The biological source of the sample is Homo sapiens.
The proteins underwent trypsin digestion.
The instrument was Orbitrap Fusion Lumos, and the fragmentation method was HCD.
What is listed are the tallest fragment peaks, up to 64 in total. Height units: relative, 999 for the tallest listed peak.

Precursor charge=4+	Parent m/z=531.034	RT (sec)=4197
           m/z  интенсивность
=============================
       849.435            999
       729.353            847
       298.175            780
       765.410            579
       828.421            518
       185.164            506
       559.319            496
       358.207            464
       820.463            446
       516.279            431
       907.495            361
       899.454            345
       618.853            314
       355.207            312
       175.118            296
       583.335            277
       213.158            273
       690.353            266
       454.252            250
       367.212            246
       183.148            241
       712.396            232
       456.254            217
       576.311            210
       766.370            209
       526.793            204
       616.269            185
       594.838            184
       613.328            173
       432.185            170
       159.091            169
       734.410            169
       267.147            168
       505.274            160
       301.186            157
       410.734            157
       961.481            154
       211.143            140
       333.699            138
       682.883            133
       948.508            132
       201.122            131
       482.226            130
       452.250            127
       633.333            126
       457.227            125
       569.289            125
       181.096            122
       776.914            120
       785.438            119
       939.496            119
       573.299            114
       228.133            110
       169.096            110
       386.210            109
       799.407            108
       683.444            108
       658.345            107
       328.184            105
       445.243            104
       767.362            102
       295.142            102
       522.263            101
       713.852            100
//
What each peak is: 159.091 [immonium W]; 175.118 [y1]; 298.175 [int(PIS)]; 386.210 [y6²⁺]; 452.250 [int(PISPG)]; 456.254 [int(WGLV)]; 616.269 [b5]; 729.353 [b6]; 828.421 [b7]; 899.454 [b8]; 939.496 [y17²⁺]
Proposed peptide: KDEWGLVAPISPGPLTPM[+57.0215]R
Posterior probability: 30%